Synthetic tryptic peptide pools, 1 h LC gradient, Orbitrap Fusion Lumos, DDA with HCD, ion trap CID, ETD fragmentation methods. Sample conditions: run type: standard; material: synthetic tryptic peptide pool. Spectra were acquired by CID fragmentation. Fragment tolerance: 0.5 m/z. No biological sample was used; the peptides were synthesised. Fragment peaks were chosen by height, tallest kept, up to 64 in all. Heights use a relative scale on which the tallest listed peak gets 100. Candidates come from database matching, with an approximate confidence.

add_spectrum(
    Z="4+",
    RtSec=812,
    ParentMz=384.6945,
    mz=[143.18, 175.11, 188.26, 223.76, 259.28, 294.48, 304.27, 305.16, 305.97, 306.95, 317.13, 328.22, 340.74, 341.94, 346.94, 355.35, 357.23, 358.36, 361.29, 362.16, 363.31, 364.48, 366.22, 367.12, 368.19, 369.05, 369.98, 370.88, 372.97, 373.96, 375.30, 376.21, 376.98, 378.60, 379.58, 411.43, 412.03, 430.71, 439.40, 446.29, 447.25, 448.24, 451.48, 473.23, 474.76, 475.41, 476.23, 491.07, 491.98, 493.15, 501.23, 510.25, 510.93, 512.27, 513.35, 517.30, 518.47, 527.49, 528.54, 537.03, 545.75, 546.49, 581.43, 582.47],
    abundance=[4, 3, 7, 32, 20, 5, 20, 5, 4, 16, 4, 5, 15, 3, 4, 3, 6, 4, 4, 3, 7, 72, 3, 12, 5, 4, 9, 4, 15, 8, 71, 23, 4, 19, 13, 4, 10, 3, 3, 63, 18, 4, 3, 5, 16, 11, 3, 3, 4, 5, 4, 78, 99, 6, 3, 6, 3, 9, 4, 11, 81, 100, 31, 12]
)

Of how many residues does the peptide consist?
A total of 14 residues.

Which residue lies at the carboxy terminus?
Arginine (R)

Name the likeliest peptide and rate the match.
HEVERAPEAAAAER - firm

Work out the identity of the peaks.
- y1+, 175.11
- y4++, 223.76
- y5++, 259.28
- y2+, 304.27
- b9+++, 340.74
- b10+++, 364.48
- b3+, 366.22
- y3+, 375.30
- y3+ isotope, 376.21
- y4+, 446.29
- y4+ isotope, 447.25
- b8++, 474.76
- b9++, 510.25
- y5+, 517.30
- b10-H2O++, 537.03
- b10++, 545.75
- b11++, 581.43

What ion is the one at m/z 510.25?
You are looking at b9++ at m/z 510.25, which corresponds to the first 9 residues (HEVERAPEA), charge 2+.